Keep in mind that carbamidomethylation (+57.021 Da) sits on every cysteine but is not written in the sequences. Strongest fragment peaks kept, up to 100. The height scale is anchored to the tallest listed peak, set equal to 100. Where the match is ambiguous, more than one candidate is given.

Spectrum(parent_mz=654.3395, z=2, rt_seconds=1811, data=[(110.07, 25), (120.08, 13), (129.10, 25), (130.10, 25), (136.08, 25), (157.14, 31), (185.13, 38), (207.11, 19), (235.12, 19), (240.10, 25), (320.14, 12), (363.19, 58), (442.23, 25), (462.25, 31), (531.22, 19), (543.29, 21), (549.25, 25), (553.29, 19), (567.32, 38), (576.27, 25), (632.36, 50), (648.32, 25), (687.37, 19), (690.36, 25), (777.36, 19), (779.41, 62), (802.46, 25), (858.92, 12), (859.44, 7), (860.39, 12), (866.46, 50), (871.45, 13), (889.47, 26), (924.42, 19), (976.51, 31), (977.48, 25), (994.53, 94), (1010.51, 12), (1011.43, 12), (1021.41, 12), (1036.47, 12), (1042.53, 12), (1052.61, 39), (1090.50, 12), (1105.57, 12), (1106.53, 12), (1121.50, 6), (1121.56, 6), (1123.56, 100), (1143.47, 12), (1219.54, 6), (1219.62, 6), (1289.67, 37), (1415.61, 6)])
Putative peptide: ALEQSFGLVSEK (0.90)
Modifications: none; Elemental formula: C58H94N14O20; Theoretical neutral mass: 1306.6769 Da; Precursor error: -9.5 ppm; Share of listed intensity explained: 50%; Backbone bonds with an ion: 7 of 11; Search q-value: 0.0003; Precursor neutral mass: 1306.664 Da
Identified fragments:
y1-H2O	129.10
a2	157.14
b2	185.13
y3	363.19
b4	442.23
y4	462.25
y10-H2O++	553.29
y6	632.36
y7	779.41
y8	866.46
y9-H2O	976.51
y9-NH3	977.48
y9	994.53
y10-H2O	1105.57
y10-NH3	1106.53
y10	1123.56
y11-NH3	1219.62

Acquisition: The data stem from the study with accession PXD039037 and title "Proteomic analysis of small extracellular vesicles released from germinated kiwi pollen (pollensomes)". Source species: Actinidia chinensis. Sample conditions: material: extracellular vesicles from pollen; treatment: germinated pollen; medium: germination medium (10% sucrose, boric acid, calcium nitrate). Digestion was done with trypsin. Spectra were acquired on TripleTOF 6600.